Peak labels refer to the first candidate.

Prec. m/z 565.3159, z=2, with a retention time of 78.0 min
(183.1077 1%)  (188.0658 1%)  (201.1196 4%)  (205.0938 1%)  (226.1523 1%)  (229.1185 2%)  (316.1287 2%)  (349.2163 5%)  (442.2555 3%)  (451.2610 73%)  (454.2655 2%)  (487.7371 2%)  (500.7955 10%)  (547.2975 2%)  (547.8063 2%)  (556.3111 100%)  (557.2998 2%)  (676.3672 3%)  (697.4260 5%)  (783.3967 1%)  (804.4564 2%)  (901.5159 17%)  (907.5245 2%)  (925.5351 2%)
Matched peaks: precursor-H2O 2+ (556.3111), y7 2+ (451.2610), y7 (901.5159), y8 2+ (500.7955), int PKKLTE (697.4260), y7-H2O 2+ (442.2555), y5 (676.3672), b8-H2O (907.5245), y6 (804.4564), y2-H2O (316.1287), b2 (229.1185), b4 (454.2655), b8 (925.5351)
Assignment: EVPKKLTEW
Match confidence: 99%
Modifications: none
Elemental formula: C53H84N12O15
Calculated mass: 1128.6179 Da
Explained intensity: 91%
Backbone bonds with an ion: 5 of 8
Protein match: Stalled ribosome sensor GCN1 (GCN1, Q92616)
Position in protein: 420-428
Measured neutral mass: 1128.617 Da
Order taken from the database: K5-E8

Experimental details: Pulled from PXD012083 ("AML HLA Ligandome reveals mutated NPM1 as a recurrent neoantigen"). Sample: Homo sapiens. Recorded for this sample: material: peripheral blood mononuclear cells; clinical group: acute myeloid leukemia; extract: HLA-bound peptides (immunoprecipitation). Protease treatment was omitted before the peptides were measured. The method of fragmentation was CID.